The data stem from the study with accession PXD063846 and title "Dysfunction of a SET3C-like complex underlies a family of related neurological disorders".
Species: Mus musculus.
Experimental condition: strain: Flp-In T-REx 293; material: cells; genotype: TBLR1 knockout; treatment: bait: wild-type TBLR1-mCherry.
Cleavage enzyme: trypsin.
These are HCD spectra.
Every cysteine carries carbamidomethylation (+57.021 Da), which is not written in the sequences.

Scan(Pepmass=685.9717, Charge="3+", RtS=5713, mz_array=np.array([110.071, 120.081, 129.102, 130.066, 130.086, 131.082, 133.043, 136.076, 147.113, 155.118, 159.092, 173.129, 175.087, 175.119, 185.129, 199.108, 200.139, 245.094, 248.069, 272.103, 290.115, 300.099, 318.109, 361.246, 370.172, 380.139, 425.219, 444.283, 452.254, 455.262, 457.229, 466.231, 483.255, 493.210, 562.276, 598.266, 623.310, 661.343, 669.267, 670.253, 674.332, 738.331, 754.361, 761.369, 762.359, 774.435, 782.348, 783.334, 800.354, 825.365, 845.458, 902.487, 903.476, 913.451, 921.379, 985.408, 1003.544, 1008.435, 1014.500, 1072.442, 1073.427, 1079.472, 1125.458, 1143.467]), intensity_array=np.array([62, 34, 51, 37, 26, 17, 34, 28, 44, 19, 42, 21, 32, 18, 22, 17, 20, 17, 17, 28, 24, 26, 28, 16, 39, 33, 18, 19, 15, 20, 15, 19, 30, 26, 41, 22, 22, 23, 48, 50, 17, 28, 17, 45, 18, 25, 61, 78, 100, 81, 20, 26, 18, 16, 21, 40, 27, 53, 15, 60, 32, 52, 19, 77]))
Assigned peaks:
ion	m/z
y1-H2O	129.102
y1-NH3	130.086
immonium C(cam)	133.043
y1	147.113
immonium W	159.092
a1	175.087
int. LA	185.129
int. PT	199.108
int. SC	248.069
a2	290.115
b2-H2O	300.099
b2	318.109
y3	361.246
int. PTGN	370.172
y4-CH4SO	444.283
int. PTGNL	483.255
y8++	493.210
y5	623.310
b6-H2O	669.267
b6-NH3	670.253
y6	738.331
y7-CH4SO	761.369
b7-H2O	782.348
b7-NH3	783.334
b7	800.354
y7	825.365
b8	913.451
y8	985.408
y9-CH4SO	1008.435
y9	1072.442
y10-CH4SO	1079.472
y10-H2O	1125.458
y10	1143.467
Assignment: W(ox)DPTGNLLASCSDDM(ox)TLK (0.75)
Observed mass: 2054.893 Da